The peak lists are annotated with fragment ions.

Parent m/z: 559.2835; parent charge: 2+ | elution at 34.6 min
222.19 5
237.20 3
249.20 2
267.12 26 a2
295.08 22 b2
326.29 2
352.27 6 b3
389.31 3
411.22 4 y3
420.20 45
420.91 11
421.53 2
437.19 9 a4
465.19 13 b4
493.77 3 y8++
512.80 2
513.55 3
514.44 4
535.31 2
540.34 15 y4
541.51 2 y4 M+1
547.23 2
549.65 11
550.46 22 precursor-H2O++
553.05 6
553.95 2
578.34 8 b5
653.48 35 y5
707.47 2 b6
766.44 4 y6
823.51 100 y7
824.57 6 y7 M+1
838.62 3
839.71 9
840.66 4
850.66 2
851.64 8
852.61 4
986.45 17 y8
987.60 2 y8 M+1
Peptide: MYGLIETYK
Certainty: 0.99
Molecular formula: C52H80N10O15S
Monoisotopic mass: 1116.5525 Da
Mass error: -0.1 ppm
Backbone bonds with an ion: 6 of 8
Observed mass: 1116.552 Da
Residues whose order the peaks leave open: T7-K9

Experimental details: Sample conditions: organism: Glycine max. The sample was digested using trypsin. The instrument was LTQ Orbitrap. Expect fragment mass errors of up to 0.5 m/z.